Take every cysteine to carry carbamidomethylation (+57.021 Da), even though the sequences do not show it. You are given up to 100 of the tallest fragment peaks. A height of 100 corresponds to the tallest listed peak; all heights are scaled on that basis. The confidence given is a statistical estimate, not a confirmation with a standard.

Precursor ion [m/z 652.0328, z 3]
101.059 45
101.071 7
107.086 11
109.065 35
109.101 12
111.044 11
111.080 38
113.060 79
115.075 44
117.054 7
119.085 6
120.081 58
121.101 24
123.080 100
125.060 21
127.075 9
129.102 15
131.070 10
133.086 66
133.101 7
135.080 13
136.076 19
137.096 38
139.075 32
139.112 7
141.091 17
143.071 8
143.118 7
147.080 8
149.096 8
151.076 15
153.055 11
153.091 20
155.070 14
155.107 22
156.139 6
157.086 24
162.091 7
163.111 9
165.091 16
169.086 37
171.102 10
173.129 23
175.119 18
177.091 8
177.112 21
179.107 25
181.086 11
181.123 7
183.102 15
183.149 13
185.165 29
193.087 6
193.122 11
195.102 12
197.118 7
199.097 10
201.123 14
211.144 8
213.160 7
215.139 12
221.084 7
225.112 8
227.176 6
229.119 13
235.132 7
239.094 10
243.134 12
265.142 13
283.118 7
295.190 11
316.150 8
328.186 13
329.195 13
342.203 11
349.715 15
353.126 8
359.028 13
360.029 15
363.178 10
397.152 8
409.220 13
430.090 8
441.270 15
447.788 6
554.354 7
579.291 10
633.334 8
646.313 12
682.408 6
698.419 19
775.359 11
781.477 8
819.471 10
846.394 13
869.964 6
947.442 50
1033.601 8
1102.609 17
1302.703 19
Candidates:
1) IVDILVQLLTAEENVER - highly likely
Modified residues: none
Theoretical neutral mass: 1953.0783 Da
Neutral mass: 1953.077 Da
Assigned peaks:
101.071,Q immonium
175.119,y1
185.165,a2
213.160,b2
328.186,b3
441.270,b4
554.354,b5
646.313,y5
775.359,y6
781.477,b7
846.394,y7
947.442,y8

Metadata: The sample was taken from Nicotiana benthamiana. Conditions of this sample: material: leaf nuclear fractions and isolated Cajal bodies; extract: fluorescence-activated sorted nuclei and particles, crosslink reversed; method: label-free, Orbitrap Exploris 480, top20 HCD; pooled peak list. Cleaved with trypsin. Fragments with a clear isotope pattern were recalculated as singly charged ions.